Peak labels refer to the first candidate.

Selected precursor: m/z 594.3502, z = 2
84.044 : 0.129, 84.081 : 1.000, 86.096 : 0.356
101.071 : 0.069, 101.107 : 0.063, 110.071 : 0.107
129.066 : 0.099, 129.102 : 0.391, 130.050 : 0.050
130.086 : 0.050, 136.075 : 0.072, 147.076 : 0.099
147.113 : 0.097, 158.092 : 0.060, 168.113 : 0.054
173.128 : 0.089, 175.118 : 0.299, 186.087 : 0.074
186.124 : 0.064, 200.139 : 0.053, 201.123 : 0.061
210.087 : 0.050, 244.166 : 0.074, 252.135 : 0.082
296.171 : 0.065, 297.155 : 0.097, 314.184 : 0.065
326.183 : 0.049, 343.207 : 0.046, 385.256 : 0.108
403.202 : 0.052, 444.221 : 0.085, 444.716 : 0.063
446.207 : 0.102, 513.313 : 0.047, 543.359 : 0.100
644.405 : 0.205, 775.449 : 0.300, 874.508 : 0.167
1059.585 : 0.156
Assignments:
* 175.118 = y1 +R
* 543.359 = y5
* 644.405 = y6 +T
* 775.449 = y7 +M
* 874.508 = y8 +V
* 1059.585 = y10 +GQ
* 186.124 = b2 +KG
* 314.184 = b3 +Q
* 158.092 = y1-NH3
* 168.113 = b2-H2O
* 296.171 = b3-H2O
* 297.155 = b3-NH3
* 101.107 = a1
* 403.202 = int. VMTA
* 84.044 = immonium Q-NH3
* 84.081 = immonium K-NH3
* 101.071 = immonium Q
Match: KGQVMTAVVVR
Match confidence: high, 99%
Elemental formula: C51H94N16O14S
Precursor error: +0.2 ppm
Explained intensity: 56%
Bonds covered: 7 of 10
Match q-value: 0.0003

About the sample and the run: Cleavage enzyme: trypsin. Note that the data were acquired on Q Exactive with HCD fragmentation.